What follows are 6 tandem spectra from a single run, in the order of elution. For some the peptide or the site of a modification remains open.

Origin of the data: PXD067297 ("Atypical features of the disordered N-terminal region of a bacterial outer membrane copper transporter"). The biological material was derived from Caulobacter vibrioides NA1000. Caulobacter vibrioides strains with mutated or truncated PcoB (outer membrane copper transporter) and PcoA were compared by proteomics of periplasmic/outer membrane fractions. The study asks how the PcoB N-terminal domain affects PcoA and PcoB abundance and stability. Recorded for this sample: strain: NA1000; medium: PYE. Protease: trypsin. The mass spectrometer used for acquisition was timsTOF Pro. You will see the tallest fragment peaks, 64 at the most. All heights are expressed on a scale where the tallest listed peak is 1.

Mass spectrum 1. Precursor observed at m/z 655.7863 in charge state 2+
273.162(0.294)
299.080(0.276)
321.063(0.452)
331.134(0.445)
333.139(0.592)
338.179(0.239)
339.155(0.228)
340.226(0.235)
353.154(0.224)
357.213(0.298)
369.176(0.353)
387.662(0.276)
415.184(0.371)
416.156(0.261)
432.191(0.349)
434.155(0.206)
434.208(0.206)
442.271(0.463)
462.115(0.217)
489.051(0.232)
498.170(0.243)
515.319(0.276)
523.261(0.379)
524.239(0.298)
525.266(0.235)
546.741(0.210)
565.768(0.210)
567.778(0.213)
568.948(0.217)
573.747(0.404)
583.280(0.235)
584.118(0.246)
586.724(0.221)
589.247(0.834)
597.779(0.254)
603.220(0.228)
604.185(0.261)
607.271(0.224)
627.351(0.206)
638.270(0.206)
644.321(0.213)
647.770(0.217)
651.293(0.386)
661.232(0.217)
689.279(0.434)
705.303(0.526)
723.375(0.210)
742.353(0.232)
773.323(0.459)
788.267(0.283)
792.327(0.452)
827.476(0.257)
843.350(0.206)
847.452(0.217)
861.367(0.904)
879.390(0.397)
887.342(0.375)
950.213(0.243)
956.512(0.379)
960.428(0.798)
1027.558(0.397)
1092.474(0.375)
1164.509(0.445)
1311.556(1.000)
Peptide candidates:
#1 TAVC(+57.02)C(+57.02)LSSVNAE, 70%
Ion assignments:
273.162(0.294) = unknown
299.080(0.276) = unknown
321.063(0.452) = unknown
331.134(0.445) = unknown
333.139(0.592) = y3+
338.179(0.239) = unknown
339.155(0.228) = unknown
340.226(0.235) = unknown
353.154(0.224) = unknown
357.213(0.298) = unknown
369.176(0.353) = unknown
387.662(0.276) = unknown
415.184(0.371) = y4-NH3+
416.156(0.261) = unknown
432.191(0.349) = b4+
434.155(0.206) = unknown
434.208(0.206) = unknown
442.271(0.463) = unknown
462.115(0.217) = unknown
489.051(0.232) = unknown
498.170(0.243) = unknown
515.319(0.276) = unknown
523.261(0.379) = unknown
524.239(0.298) = unknown
525.266(0.235) = unknown
546.741(0.210) = unknown
565.768(0.210) = unknown
567.778(0.213) = unknown
568.948(0.217) = unknown
573.747(0.404) = unknown
583.280(0.235) = unknown
584.118(0.246) = unknown
586.724(0.221) = unknown
589.247(0.834) = y6-NH3+
597.779(0.254) = unknown
603.220(0.228) = unknown
604.185(0.261) = unknown
607.271(0.224) = unknown
627.351(0.206) = unknown
638.270(0.206) = unknown
644.321(0.213) = unknown
647.770(0.217) = unknown
651.293(0.386) = unknown
661.232(0.217) = unknown
689.279(0.434) = unknown
705.303(0.526) = b6+
723.375(0.210) = unknown
742.353(0.232) = unknown
773.323(0.459) = unknown
788.267(0.283) = unknown
792.327(0.452) = b7+
827.476(0.257) = unknown
843.350(0.206) = unknown
847.452(0.217) = unknown
861.367(0.904) = b8-H2O+
879.390(0.397) = y8+
887.342(0.375) = unknown
950.213(0.243) = unknown
956.512(0.379) = unknown
960.428(0.798) = b9-H2O+
1027.558(0.397) = unknown
1092.474(0.375) = b10+
1164.509(0.445) = unknown
1311.556(1.000) = unknown

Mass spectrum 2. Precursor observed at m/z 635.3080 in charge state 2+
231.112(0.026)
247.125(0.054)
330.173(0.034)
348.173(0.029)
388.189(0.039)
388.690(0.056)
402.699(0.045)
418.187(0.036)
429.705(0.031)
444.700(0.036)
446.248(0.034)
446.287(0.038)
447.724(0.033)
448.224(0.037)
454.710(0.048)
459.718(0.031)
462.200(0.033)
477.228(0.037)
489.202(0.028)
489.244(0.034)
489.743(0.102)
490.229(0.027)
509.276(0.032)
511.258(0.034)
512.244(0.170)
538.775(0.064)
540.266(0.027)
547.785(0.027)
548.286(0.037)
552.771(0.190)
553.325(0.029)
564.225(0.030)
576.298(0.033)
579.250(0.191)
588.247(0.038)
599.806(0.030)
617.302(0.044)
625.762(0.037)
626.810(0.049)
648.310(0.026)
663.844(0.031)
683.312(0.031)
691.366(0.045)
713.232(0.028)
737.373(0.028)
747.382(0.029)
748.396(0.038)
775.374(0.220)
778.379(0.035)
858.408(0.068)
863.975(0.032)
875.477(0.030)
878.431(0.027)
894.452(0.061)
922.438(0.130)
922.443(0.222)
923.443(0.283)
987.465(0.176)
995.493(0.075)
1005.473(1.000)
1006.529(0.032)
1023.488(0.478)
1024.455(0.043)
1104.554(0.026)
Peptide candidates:
#1 TGPDHAPVFTVE, 40%
Ion assignments:
231.112(0.026) = unknown
247.125(0.054) = y2+
330.173(0.034) = unknown
348.173(0.029) = y3+
388.189(0.039) = b8++
388.690(0.056) = unknown
402.699(0.045) = unknown
418.187(0.036) = unknown
429.705(0.031) = unknown
444.700(0.036) = unknown
446.248(0.034) = unknown
446.287(0.038) = unknown
447.724(0.033) = unknown
448.224(0.037) = unknown
454.710(0.048) = unknown
459.718(0.031) = unknown
462.200(0.033) = unknown
477.228(0.037) = y4-H2O+
489.202(0.028) = unknown
489.244(0.034) = unknown
489.743(0.102) = unknown
490.229(0.027) = unknown
509.276(0.032) = unknown
511.258(0.034) = unknown
512.244(0.170) = b10++
538.775(0.064) = unknown
540.266(0.027) = unknown
547.785(0.027) = unknown
548.286(0.037) = unknown
552.771(0.190) = b11-H2O++
553.325(0.029) = unknown
564.225(0.030) = unknown
576.298(0.033) = y5-H2O+
579.250(0.191) = b6+
588.247(0.038) = unknown
599.806(0.030) = unknown
617.302(0.044) = int(PDHAPV)
625.762(0.037) = unknown
626.810(0.049) = unknown
648.310(0.026) = unknown
663.844(0.031) = unknown
683.312(0.031) = unknown
691.366(0.045) = y6+
713.232(0.028) = unknown
737.373(0.028) = unknown
747.382(0.029) = a8+
748.396(0.038) = unknown
775.374(0.220) = b8+
778.379(0.035) = unknown
858.408(0.068) = unknown
863.975(0.032) = unknown
875.477(0.030) = unknown
878.431(0.027) = unknown
894.452(0.061) = unknown
922.438(0.130) = unknown
922.443(0.222) = b9+
923.443(0.283) = unknown
987.465(0.176) = unknown
995.493(0.075) = a10+
1005.473(1.000) = b10-H2O+
1006.529(0.032) = unknown
1023.488(0.478) = b10+
1024.455(0.043) = unknown
1104.554(0.026) = b11-H2O+

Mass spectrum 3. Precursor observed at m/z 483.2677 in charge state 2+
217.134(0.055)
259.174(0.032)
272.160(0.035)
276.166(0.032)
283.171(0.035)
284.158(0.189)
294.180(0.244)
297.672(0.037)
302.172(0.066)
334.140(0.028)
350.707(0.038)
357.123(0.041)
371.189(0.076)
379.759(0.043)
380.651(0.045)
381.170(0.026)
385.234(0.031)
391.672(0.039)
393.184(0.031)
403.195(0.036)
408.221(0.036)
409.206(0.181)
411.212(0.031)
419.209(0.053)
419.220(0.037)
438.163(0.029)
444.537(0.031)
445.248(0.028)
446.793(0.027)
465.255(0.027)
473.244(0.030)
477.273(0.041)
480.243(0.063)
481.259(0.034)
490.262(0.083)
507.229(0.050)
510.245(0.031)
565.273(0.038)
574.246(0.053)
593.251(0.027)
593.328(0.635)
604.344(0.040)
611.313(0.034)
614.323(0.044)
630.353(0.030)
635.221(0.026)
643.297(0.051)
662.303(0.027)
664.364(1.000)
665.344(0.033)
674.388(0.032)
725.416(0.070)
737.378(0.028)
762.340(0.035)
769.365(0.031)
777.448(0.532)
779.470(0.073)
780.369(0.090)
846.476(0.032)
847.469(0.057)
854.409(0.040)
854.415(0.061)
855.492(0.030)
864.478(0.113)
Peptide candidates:
#1 TSLALADFK, 99%
Molecular formula: C44H72N10O14 | Precursor error: -2.2 ppm | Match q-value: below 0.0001 | Source protein: TonB-dependent outer membrane receptor (CCNA_01034, A0A0H3C8G9) | Peptide ends: one end was not made by the enzyme
Ion assignments:
217.134(0.055) = unknown
259.174(0.032) = unknown
272.160(0.035) = int(SLA)
276.166(0.032) = unknown
283.171(0.035) = unknown
284.158(0.189) = b3-H2O+
294.180(0.244) = y2+
297.672(0.037) = unknown
302.172(0.066) = b3+
334.140(0.028) = int(ADF)
350.707(0.038) = unknown
357.123(0.041) = unknown
371.189(0.076) = int(ALAD)
379.759(0.043) = unknown
380.651(0.045) = unknown
381.170(0.026) = unknown
385.234(0.031) = unknown
391.672(0.039) = unknown
393.184(0.031) = unknown
403.195(0.036) = unknown
408.221(0.036) = unknown
409.206(0.181) = y3+
411.212(0.031) = unknown
419.209(0.053) = unknown
419.220(0.037) = unknown
438.163(0.029) = unknown
444.537(0.031) = unknown
445.248(0.028) = unknown
446.793(0.027) = unknown
465.255(0.027) = unknown
473.244(0.030) = unknown
477.273(0.041) = unknown
480.243(0.063) = y4+
481.259(0.034) = unknown
490.262(0.083) = unknown
507.229(0.050) = unknown
510.245(0.031) = unknown
565.273(0.038) = unknown
574.246(0.053) = unknown
593.251(0.027) = unknown
593.328(0.635) = y5+
604.344(0.040) = unknown
611.313(0.034) = unknown
614.323(0.044) = unknown
630.353(0.030) = unknown
635.221(0.026) = unknown
643.297(0.051) = unknown
662.303(0.027) = unknown
664.364(1.000) = y6+
665.344(0.033) = unknown
674.388(0.032) = unknown
725.416(0.070) = unknown
737.378(0.028) = unknown
762.340(0.035) = unknown
769.365(0.031) = unknown
777.448(0.532) = y7+
779.470(0.073) = unknown
780.369(0.090) = unknown
846.476(0.032) = y8-H2O+
847.469(0.057) = unknown
854.409(0.040) = unknown
854.415(0.061) = unknown
855.492(0.030) = unknown
864.478(0.113) = y8+

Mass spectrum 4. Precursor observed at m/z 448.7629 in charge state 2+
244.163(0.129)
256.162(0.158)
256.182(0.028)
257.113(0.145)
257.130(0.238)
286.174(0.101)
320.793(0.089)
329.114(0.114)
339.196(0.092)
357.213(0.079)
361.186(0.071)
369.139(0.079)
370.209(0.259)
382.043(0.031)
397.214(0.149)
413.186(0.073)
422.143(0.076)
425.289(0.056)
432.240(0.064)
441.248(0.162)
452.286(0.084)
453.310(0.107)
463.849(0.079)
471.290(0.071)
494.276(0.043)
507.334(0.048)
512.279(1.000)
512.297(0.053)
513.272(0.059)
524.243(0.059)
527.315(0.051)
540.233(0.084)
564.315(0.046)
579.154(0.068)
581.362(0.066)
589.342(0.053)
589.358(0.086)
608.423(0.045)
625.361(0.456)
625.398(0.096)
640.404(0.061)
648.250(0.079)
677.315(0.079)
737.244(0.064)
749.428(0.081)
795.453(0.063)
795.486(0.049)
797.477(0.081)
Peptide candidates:
#1 TGILAALTH, 99%
Molecular formula: C40H69N11O12 | Precursor error: -1.6 ppm | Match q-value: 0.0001 | Source protein: Protein tyrosine phosphatase (CCNA_03050, A0A0H3CC46) | Peptide ends: one end was not made by the enzyme
Ion assignments:
244.163(0.129) = a3+
256.162(0.158) = unknown
256.182(0.028) = unknown
257.113(0.145) = unknown
257.130(0.238) = unknown
286.174(0.101) = unknown
320.793(0.089) = unknown
329.114(0.114) = unknown
339.196(0.092) = unknown
357.213(0.079) = int(AALT)
361.186(0.071) = unknown
369.139(0.079) = unknown
370.209(0.259) = y3+
382.043(0.031) = unknown
397.214(0.149) = unknown
413.186(0.073) = unknown
422.143(0.076) = unknown
425.289(0.056) = unknown
432.240(0.064) = unknown
441.248(0.162) = y4+
452.286(0.084) = unknown
453.310(0.107) = unknown
463.849(0.079) = unknown
471.290(0.071) = unknown
494.276(0.043) = y5-H2O+
507.334(0.048) = unknown
512.279(1.000) = y5+
512.297(0.053) = unknown
513.272(0.059) = unknown
524.243(0.059) = unknown
527.315(0.051) = b6+
540.233(0.084) = unknown
564.315(0.046) = unknown
579.154(0.068) = unknown
581.362(0.066) = unknown
589.342(0.053) = unknown
589.358(0.086) = unknown
608.423(0.045) = unknown
625.361(0.456) = y6+
625.398(0.096) = unknown
640.404(0.061) = b7+
648.250(0.079) = unknown
677.315(0.079) = unknown
737.244(0.064) = unknown
749.428(0.081) = unknown
795.453(0.063) = unknown
795.486(0.049) = y8+
797.477(0.081) = unknown

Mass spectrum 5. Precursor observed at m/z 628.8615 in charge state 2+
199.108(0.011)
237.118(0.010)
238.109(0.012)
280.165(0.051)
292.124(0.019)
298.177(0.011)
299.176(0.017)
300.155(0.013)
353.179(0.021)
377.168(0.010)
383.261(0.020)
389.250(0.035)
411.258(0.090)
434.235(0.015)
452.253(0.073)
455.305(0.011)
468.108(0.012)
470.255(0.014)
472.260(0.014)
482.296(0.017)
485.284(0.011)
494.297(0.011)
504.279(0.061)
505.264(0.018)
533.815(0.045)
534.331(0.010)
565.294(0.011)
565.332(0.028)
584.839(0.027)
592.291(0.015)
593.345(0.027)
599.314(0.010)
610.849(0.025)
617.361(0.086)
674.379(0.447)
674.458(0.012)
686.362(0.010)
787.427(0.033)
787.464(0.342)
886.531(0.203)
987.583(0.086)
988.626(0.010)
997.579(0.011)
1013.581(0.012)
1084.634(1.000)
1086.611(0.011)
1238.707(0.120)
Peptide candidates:
#1 ATPTVLGLDITR, 99%
Molecular formula: C55H97N15O18 | Precursor error: -4.1 ppm | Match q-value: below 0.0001 | Source protein: Aminotransferase class I family protein (CCNA_02244, A0A0H3C9C3) | Peptide ends: one end was not made by the enzyme
Ion assignments:
199.108(0.011) = int(TP)
237.118(0.010) = unknown
238.109(0.012) = unknown
280.165(0.051) = int(PTV-H2O)
292.124(0.019) = unknown
298.177(0.011) = int(PTV)
299.176(0.017) = unknown
300.155(0.013) = int(TPT)
353.179(0.021) = b4-H2O+
377.168(0.010) = unknown
383.261(0.020) = unknown
389.250(0.035) = y3+
411.258(0.090) = int(PTVL)
434.235(0.015) = unknown
452.253(0.073) = b5-H2O+
455.305(0.011) = unknown
468.108(0.012) = unknown
470.255(0.014) = b5+
472.260(0.014) = unknown
482.296(0.017) = unknown
485.284(0.011) = y9-H2O++
494.297(0.011) = y9++
504.279(0.061) = y4+
505.264(0.018) = unknown
533.815(0.045) = y10-H2O++
534.331(0.010) = unknown
565.294(0.011) = unknown
565.332(0.028) = b6-H2O+
584.839(0.027) = y11-NH3++
592.291(0.015) = unknown
593.345(0.027) = y11++
599.314(0.010) = unknown
610.849(0.025) = unknown
617.361(0.086) = y5+
674.379(0.447) = y6+
674.458(0.012) = unknown
686.362(0.010) = unknown
787.427(0.033) = unknown
787.464(0.342) = y7+
886.531(0.203) = y8+
987.583(0.086) = y9+
988.626(0.010) = unknown
997.579(0.011) = unknown
1013.581(0.012) = unknown
1084.634(1.000) = y10+
1086.611(0.011) = unknown
1238.707(0.120) = unknown

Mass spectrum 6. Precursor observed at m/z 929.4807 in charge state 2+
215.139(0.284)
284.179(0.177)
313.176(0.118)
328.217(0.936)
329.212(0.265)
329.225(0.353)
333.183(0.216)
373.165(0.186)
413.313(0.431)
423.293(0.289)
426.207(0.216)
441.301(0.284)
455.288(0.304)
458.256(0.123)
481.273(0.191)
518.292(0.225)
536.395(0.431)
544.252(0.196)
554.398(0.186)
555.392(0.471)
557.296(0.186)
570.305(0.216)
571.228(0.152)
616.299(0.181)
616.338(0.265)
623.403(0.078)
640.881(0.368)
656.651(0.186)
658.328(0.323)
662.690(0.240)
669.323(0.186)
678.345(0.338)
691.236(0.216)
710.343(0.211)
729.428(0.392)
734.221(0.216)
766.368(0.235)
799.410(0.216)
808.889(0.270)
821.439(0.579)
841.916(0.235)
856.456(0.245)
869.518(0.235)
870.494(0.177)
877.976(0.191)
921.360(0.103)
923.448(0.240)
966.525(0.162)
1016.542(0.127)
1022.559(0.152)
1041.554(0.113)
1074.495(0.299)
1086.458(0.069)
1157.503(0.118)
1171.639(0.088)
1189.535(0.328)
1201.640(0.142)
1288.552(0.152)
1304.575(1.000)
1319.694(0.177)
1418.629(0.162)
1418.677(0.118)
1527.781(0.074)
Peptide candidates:
#1 TLLLIDDDDDLRGALAE, 99%
Molecular formula: C79H132N20O31 | Precursor error: +5.4 ppm | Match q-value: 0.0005 | Source protein: Two-component response regulator cenR (cenR, A0A0H3CEJ4) | Peptide ends: one end was not made by the enzyme
Ion assignments:
215.139(0.284) = b2+
284.179(0.177) = unknown
313.176(0.118) = unknown
328.217(0.936) = b3+
329.212(0.265) = unknown
329.225(0.353) = unknown
333.183(0.216) = unknown
373.165(0.186) = unknown
413.313(0.431) = a4+
423.293(0.289) = b4-H2O+
426.207(0.216) = unknown
441.301(0.284) = b4+
455.288(0.304) = int(LLID)
458.256(0.123) = unknown
481.273(0.191) = unknown
518.292(0.225) = unknown
536.395(0.431) = unknown
544.252(0.196) = unknown
554.398(0.186) = b5+
555.392(0.471) = unknown
557.296(0.186) = unknown
570.305(0.216) = unknown
571.228(0.152) = unknown
616.299(0.181) = unknown
616.338(0.265) = y6+
623.403(0.078) = unknown
640.881(0.368) = unknown
656.651(0.186) = unknown
658.328(0.323) = unknown
662.690(0.240) = unknown
669.323(0.186) = unknown
678.345(0.338) = unknown
691.236(0.216) = unknown
710.343(0.211) = unknown
729.428(0.392) = y7+
734.221(0.216) = unknown
766.368(0.235) = unknown
799.410(0.216) = unknown
808.889(0.270) = unknown
821.439(0.579) = unknown
841.916(0.235) = unknown
856.456(0.245) = unknown
869.518(0.235) = unknown
870.494(0.177) = unknown
877.976(0.191) = unknown
921.360(0.103) = unknown
923.448(0.240) = unknown
966.525(0.162) = unknown
1016.542(0.127) = unknown
1022.559(0.152) = unknown
1041.554(0.113) = unknown
1074.495(0.299) = y10+
1086.458(0.069) = unknown
1157.503(0.118) = unknown
1171.639(0.088) = unknown
1189.535(0.328) = y11+
1201.640(0.142) = unknown
1288.552(0.152) = unknown
1304.575(1.000) = y12+
1319.694(0.177) = unknown
1418.629(0.162) = unknown
1418.677(0.118) = unknown
1527.781(0.074) = unknown